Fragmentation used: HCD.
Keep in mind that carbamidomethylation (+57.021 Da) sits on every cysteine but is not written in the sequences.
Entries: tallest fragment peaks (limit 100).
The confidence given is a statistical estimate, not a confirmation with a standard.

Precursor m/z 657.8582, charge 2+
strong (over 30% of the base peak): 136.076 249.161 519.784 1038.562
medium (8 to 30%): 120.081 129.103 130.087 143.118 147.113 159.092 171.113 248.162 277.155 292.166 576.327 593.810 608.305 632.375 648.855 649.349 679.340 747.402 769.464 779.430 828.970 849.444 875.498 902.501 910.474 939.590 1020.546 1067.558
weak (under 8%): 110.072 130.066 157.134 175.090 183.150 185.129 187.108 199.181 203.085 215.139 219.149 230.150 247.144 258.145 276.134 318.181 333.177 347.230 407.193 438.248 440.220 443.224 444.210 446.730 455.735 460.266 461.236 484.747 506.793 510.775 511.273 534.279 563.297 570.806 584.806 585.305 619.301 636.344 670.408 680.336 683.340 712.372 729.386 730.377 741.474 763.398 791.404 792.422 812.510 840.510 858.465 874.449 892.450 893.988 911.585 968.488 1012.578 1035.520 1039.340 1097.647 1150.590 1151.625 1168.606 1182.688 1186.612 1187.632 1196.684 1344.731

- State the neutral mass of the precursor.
  1313.702 Da, which is the difference m/z − 1.00728 multiplied by 2.

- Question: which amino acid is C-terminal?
  K = lysine.

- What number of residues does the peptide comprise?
  It has 10 residues.

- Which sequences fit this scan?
  YIYKDREVTK
Est. probability: 0.99

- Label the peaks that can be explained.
  147.113 -> y1 | 248.162 -> y2 | 347.230 -> y3 | 632.375 -> y5 | 747.402 -> y6 | 875.498 -> y7 | 438.248 -> y7^2+ | 1038.562 -> y8 | 519.784 -> y8^2+ | 576.327 -> y9^2+ | 277.155 -> b2 | 440.220 -> b3 | 683.340 -> b5 | 968.488 -> b7 | 484.747 -> b7^2+ | 1067.558 -> b8 | 534.279 -> b8^2+ | 1168.606 -> b9 | 584.806 -> b9^2+ | 129.103 -> y1-18 | 130.087 -> y1-17 | 230.150 -> y2-18 | 729.386 -> y6-18 | 730.377 -> y6-17 | 858.465 -> y7-17 | 1020.546 -> y8-18 | 510.775 -> y8-18^2+ | 511.273 -> y8-17^2+ | 1150.590 -> b9-18 | 249.161 -> a2 | 648.855 -> p-18^2+ | 649.349 -> p-17^2+ | 292.166 -> int(YK) | 407.193 -> int(YKD) | 563.297 -> int(YKDR) | 136.076 -> Imm-Y
Apparently also in the isolation window: AVFVGRPIVWGLAFQGEK (3+), giving 171.113 -> b2 | 318.181 -> b3 | 333.177 -> y3 | 461.236 -> y4 | 608.305 -> y5 | 679.340 -> y6 | 840.510 -> b8 | 849.444 -> y8 | 1182.688 -> b11 | 1344.731 -> y12